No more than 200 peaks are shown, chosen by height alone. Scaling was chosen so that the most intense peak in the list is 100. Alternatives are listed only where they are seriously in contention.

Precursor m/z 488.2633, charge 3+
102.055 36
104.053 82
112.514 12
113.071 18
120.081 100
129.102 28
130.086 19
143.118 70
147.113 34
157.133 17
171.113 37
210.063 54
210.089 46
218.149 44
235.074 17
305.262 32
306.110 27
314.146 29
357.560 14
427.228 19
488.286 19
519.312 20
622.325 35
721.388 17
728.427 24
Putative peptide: LGANAMLAVSM[+15.9949]AVAK
Conf.: 90%
Mods: oxidation on M11; Matched intensity: 57%; Bond coverage: 6 of 14; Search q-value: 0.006; Residues whose order the peaks leave open: L1-G2, A3-A5, M6-A8, S10-V13
Matched peaks:
104.05  immonium M
129.10  y1-H2O
130.09  y1-NH3
143.12  a2
147.11  y1
171.11  b2
218.15  y2
235.07  internal SM[+15.9949]
306.11  internal SM[+15.9949]A
314.15  internal GANA
427.23  b5
622.33  y6
721.39  y7
728.43  y8-CH4SO

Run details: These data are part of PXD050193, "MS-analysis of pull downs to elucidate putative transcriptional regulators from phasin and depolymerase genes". Sample species: Cupriavidus necator H16. Enzyme used for proteolysis: trypsin. Spectra from Q Exactive HF. Fragment m/z values are singly charged equivalents where a charge could be assigned, and as recorded otherwise.